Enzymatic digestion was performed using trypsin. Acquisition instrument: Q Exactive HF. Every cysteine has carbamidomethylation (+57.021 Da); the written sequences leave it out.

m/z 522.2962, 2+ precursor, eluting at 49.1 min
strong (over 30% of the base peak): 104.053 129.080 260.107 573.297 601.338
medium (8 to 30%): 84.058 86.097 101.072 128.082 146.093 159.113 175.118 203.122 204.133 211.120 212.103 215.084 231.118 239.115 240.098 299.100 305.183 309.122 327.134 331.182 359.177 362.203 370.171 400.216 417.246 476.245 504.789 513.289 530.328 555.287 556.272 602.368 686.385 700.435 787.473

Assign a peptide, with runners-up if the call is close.
QQSVAIIER [very high, 99%]

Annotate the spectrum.
- 175.118: y(1)
- 513.289: precursor-H2O^2
- 240.098: b(2)-NH3
- 86.097: immonium L/I
- 787.473: y(7)
- 530.328: y(4)
- 417.246: y(3)
- 101.072: a(1)
- 239.115: b(2)-H2O
- 327.134: b(3)-NH3
- 700.435: y(6)
- 400.216: y(3)-NH3
Probable co-eluting peptide: GAMVLPNGTGK (2+), giving y(2) 204.133, b(3) 260.107, y(3) 305.183, b(4) 359.177, y(4) 362.203, y(5) 476.245, y(6) 573.297, y(7) 686.385